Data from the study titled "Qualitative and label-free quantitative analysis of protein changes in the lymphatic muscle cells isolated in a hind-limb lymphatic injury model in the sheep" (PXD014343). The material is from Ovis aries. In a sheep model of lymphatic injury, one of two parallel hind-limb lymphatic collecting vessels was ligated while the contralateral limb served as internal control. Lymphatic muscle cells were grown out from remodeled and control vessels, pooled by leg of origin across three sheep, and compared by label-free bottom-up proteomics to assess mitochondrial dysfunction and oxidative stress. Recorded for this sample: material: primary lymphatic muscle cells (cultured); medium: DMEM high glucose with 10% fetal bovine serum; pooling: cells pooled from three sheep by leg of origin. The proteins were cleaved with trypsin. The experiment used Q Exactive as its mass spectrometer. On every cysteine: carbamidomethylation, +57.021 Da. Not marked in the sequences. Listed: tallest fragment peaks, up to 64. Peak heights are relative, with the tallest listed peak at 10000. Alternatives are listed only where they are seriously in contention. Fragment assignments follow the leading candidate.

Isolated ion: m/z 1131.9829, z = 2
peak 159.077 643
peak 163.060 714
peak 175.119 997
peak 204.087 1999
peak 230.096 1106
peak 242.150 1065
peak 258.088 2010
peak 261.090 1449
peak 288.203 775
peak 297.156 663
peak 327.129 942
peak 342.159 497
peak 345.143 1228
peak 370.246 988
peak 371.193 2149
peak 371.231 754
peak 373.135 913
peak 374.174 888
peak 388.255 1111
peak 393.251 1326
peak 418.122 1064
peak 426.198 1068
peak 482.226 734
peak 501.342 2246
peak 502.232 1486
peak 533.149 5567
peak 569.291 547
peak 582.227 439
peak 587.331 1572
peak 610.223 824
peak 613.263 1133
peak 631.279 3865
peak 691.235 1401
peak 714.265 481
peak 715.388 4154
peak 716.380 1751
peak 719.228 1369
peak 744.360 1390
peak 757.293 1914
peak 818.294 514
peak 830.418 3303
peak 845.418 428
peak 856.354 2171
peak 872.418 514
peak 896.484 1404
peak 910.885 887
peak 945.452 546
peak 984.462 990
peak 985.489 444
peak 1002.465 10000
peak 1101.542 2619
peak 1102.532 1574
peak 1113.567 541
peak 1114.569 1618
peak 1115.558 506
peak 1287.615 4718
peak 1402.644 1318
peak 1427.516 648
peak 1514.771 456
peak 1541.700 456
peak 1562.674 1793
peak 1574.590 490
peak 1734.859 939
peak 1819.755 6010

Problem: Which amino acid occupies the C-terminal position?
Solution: Lysine [K].

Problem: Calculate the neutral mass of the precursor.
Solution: That works out to 2261.951 Da: (m/z − 1.00728) × 2.

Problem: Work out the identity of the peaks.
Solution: y3 +FVK 393.251, y5 +GH 587.331, y7 +GA 715.388, y8 +D 830.418, y9 +D 945.452, y10 +G 1002.465, y11 +V 1101.542, y12 +W 1287.615, y13 +D 1402.644, y14 +C 1562.674, y16 +PC 1819.755, y10-H2O 984.462, b4-H2O 297.156, b5-H2O 426.198, int. GT 159.077, int. GHF 342.159, int. GTGE 345.143, int. PCC 418.122, int. PCCD 533.149, int. PCCDW 719.228, int. PCCDWV 818.294

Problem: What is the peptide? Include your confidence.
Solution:
#1 VGTGEPCCDWVGDDGAGHFVK (0.99)

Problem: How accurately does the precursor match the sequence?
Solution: The theoretical value, m/z 1131.9808, yields a relative error of +1.9 ppm.

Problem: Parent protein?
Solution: 6-phosphogluconate dehydrogenase, decarboxylating (PGD, P00349), residues 164 to 184; the same sequence is also encoded elsewhere (other genes: 1).